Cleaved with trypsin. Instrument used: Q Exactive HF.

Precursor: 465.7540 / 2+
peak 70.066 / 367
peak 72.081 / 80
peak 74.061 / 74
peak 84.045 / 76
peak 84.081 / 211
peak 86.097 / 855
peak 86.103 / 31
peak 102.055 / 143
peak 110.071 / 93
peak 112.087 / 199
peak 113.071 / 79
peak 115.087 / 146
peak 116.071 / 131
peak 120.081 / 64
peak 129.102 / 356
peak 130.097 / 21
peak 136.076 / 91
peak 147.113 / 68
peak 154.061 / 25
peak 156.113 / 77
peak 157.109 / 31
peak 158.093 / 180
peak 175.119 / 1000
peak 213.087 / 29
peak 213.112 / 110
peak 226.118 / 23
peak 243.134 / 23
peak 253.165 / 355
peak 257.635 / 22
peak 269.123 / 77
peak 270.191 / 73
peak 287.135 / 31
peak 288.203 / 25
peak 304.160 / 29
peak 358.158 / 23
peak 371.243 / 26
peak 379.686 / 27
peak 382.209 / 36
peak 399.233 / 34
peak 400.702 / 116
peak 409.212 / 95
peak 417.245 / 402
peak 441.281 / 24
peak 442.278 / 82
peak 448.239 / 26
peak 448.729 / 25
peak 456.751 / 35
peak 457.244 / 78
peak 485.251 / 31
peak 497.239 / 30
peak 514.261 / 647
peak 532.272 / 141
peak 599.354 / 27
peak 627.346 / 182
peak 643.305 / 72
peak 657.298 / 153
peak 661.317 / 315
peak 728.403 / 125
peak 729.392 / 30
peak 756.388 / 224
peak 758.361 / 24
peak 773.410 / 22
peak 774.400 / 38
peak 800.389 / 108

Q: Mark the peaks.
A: y1 +R (175.119); y2 +E (304.160); y3 +L (417.245); y4 +D (532.272); y5 +E (661.317); y6 2+ +R (409.212); b2 +LR (270.191); b3 +E (399.233); b4 +D (514.261); b4 2+ (257.635); b5 +L (627.346); b6 +E (756.388); y1-H2O (157.109); y1-NH3 (158.093); y2-NH3 (287.135); y5-H2O (643.305); y6-NH3 (800.389); y6-NH3 2+ (400.702); b2-NH3 (253.165); b3-NH3 (382.209); b4-NH3 (497.239); a3 (371.243); a5 (599.354); parent-H2O 2+ (456.751); parent-NH3 2+ (457.244); internal-LE (243.134); internal-EDL (358.158); imm(E-H2O) (84.045); imm(L/I) (86.097); imm(E) (102.055); imm(R-NH3) (112.087)

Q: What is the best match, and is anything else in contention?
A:
  LREDLER [strong, 90%]

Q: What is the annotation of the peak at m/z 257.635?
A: The peak at m/z 257.635 is assigned to b4 2+, which represents the first 4 residues (LRED), charge 2+.

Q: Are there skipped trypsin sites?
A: 1, on the C-terminal side of R2.

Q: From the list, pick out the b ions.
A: b2, b3, b4, b5 and b6.

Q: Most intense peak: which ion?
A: m/z: 175.119 | Ion: y1 | Description: the last residue (R), charge 1+